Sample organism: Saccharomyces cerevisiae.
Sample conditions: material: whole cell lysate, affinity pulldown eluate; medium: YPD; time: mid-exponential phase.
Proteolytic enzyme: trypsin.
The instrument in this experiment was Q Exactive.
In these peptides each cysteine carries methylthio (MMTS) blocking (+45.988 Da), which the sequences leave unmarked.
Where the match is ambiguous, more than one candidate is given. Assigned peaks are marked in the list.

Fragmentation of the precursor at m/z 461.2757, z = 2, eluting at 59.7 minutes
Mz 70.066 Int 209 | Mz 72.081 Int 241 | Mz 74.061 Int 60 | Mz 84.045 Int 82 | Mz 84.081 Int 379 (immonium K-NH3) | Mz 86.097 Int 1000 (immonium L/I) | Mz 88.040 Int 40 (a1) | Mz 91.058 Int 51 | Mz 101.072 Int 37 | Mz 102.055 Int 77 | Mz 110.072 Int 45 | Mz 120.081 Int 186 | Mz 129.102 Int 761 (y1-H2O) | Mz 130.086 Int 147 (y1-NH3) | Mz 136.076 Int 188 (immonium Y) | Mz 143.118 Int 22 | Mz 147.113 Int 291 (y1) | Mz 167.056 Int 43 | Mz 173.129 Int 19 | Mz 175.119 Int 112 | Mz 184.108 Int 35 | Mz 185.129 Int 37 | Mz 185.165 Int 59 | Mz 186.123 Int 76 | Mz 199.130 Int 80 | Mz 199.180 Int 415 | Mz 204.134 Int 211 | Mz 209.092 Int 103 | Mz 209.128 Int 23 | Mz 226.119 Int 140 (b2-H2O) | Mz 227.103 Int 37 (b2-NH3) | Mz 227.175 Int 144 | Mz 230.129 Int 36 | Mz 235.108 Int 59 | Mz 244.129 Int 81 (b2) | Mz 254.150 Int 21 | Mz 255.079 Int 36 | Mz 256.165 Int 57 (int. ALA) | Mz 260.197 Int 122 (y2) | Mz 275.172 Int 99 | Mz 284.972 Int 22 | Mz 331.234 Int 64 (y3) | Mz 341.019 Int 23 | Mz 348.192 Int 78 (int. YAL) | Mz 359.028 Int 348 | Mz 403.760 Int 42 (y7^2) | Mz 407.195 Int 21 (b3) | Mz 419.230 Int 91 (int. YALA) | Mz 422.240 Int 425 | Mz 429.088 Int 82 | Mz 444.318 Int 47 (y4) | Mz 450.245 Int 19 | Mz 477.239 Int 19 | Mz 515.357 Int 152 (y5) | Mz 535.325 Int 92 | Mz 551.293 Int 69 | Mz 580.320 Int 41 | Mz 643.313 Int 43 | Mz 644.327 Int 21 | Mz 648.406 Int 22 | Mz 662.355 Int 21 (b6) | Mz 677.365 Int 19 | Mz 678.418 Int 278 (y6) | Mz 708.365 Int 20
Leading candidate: DKYALALK, probability 0.99
Precursor mass error: +4.0 ppm
Intensity explained: 51%
Bonds covered: 7 of 7
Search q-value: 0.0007
Source protein: Mitochondrial import receptor subunit TOM70 (TOM70, P07213)
Protein positions: 96-103
Protein's organism: Saccharomyces cerevisiae